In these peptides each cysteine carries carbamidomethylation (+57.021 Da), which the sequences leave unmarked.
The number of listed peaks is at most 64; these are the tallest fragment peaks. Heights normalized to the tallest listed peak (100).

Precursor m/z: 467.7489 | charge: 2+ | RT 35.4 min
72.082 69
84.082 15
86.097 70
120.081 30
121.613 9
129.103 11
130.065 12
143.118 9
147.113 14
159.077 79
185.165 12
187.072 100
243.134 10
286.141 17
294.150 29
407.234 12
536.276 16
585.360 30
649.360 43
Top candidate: DAVLELM(+15.99)K (very strong, 99%)
Formula: C40H71N9O14S | Error: -0.9 ppm | Explained intensity: 88% | Measured neutral mass: 933.483 Da
Ions assigned: 72.082 -> immonium V, 84.082 -> immonium K-17, 86.097 -> immonium L/I, 129.103 -> y1-18, 147.113 -> y1, 159.077 -> a2, 187.072 -> b2, 243.134 -> internal-LE, 286.141 -> b3, 294.150 -> y2, 407.234 -> y3, 536.276 -> y4, 585.360 -> y5-64, 649.360 -> y5

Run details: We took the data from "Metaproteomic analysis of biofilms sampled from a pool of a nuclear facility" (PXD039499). The sample was digested using trypsin. Recorded on Q Exactive HF.